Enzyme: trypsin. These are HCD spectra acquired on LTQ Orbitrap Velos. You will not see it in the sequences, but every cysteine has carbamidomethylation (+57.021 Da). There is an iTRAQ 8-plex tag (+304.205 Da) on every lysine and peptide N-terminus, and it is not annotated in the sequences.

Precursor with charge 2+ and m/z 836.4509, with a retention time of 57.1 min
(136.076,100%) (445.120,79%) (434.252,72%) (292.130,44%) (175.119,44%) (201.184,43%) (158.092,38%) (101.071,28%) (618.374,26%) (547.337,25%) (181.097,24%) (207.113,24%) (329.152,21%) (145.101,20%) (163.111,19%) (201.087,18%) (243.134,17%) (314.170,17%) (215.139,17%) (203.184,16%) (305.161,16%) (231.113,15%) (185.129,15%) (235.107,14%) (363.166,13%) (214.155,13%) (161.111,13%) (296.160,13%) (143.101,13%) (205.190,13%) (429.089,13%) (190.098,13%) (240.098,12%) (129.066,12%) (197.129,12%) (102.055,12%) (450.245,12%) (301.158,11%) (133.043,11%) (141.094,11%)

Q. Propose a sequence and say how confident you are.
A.
1. ELAYQIAEQFR - almost certain

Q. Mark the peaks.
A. 136.076 -> imm Y | 434.252 -> b1 | 175.119 -> y1 | 158.092 -> y1-NH3 | 101.071 -> imm Q | 618.374 -> b3 | 547.337 -> b2 | 314.170 -> IAE internal | 305.161 -> y2-NH3 | 363.166 -> AYQ internal | 296.160 -> IAE-H2O internal | 102.055 -> imm E | 450.245 -> y3

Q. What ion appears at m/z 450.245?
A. For m/z 450.245, the assignment is y3: the last 3 residues (QFR), charge 1+.

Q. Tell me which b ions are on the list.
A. b1, b2 and b3.

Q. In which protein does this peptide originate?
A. Probable ATP-dependent RNA helicase DDX49 (rCG_38846, A6KA65, Rattus norvegicus), residues 81 to 91 (shared; other genes: 1).